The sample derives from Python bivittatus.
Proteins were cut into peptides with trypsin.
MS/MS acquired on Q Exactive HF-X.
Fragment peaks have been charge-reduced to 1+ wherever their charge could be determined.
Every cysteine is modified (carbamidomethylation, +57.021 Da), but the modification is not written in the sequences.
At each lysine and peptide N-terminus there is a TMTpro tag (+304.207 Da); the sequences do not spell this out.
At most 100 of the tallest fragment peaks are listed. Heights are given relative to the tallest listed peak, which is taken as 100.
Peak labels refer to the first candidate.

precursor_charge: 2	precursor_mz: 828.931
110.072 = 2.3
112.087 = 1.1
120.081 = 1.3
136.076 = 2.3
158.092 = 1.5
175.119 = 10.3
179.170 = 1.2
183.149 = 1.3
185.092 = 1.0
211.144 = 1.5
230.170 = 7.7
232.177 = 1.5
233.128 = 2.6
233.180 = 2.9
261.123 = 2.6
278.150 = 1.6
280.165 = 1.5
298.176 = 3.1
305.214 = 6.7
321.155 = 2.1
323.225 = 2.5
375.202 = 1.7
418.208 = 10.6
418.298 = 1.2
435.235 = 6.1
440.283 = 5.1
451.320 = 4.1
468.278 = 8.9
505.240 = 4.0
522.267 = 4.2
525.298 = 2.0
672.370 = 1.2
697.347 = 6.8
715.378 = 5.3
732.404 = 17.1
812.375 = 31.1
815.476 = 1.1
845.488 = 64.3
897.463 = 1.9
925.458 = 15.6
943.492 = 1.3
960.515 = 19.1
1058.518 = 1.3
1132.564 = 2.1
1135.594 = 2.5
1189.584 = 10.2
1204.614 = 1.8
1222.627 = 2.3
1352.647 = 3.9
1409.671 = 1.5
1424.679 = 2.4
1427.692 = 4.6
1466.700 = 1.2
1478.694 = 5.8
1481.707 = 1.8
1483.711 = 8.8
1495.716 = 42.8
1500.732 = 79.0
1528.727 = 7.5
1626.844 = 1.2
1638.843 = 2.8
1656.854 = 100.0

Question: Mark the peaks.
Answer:
| m/z | ion |
|---|---|
| 175.119 | y1 |
| 435.235 | y3 |
| 522.267 | y4 |
| 732.404 | y6 |
| 845.488 | y7 |
| 960.515 | y8 |
| 1132.564 | y10 |
| 1189.584 | y11 |
| 468.278 | b1 |
| 525.298 | b2 |
| 697.347 | b4 |
| 812.375 | b5 |
| 925.458 | b6 |
| 1135.594 | b8 |
| 1222.627 | b9 |
| 158.092 | y1-17 |
| 321.155 | y2-17 |
| 418.208 | y3-17 |
| 505.240 | y4-17 |
| 715.378 | y6-17 |
| 943.492 | y8-17 |
| 1058.518 | y9-17 |
| 1204.614 | b9-18 |
| 440.283 | a1 |
| 897.463 | a6 |
| 1656.854 | parent |
| 183.149 | int(IP-28) |
| 185.092 | int(SP) |
| 211.144 | int(IP) |
| 233.128 | int(PY-28) |
| 261.123 | int(PY) |
| 280.165 | int(PLS-18) |
| 298.176 | int(PLS) |
| 112.087 | imm R-17 |
| 136.076 | imm Y |
| 305.214 | tag ion |

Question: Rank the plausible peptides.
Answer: YGGDDIPLSPYR (almost certain)

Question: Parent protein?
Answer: Filamin-B isoform X1 (FLNB, A0A9F2NB81), residues 1625 to 1636.

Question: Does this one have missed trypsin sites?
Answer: Count: 0.

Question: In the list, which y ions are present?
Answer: y1, y3, y4, y6, y7, y8, y10 and y11.